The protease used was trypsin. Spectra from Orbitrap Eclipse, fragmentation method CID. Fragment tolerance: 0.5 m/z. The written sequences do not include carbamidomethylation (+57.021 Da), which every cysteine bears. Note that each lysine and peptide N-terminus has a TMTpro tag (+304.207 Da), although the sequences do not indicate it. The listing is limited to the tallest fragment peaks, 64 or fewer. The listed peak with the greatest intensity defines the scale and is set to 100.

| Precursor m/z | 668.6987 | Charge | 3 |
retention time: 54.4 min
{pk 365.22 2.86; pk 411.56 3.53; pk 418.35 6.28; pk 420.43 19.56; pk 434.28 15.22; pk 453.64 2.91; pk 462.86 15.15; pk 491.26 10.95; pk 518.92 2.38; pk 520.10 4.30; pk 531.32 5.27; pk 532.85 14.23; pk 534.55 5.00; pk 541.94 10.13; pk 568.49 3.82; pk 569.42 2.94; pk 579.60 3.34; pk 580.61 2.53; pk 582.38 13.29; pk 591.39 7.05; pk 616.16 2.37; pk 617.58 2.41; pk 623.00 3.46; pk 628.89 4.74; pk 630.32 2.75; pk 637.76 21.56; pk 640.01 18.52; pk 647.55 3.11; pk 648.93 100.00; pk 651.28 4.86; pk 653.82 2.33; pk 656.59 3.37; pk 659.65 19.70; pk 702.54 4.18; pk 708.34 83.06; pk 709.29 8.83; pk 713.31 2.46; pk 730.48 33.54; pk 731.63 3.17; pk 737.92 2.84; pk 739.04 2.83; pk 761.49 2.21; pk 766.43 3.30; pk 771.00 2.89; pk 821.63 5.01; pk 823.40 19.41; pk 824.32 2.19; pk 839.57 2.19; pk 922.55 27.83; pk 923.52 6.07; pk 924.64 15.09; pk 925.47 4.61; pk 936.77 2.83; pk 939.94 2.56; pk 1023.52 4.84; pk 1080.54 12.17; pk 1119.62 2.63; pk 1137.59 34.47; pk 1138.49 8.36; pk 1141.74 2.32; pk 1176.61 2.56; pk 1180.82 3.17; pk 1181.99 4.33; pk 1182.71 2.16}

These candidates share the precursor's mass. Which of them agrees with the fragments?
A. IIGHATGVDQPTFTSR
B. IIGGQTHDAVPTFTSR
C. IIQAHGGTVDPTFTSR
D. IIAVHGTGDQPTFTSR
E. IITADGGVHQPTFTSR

Option: C; peptide: IIQAHGGTVDPTFTSR. Matched b and y ion counts: 7 for A, 7 for B, 21 for C, 5 for D and 6 for E.

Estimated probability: 99%
Matched peaks:
418.35,b1
434.28,b5++
462.86,b6++
491.26,b7++
531.32,b2
532.85,b8-H2O++
541.94,b8++
582.38,b9-H2O++
591.39,b9++
637.76,y12++
640.01,b10-H2O++
648.93,b10++
702.54,a4
708.34,y6
709.29,y6 isotope
730.48,b4
731.63,b4 isotope
821.63,b13++
823.40,y7
824.32,y7 isotope
839.57,a5
922.55,y8
923.52,y8 isotope
924.64,b6
925.47,b6 isotope
1023.52,y9
1080.54,y10
1137.59,y11
1138.49,y11 isotope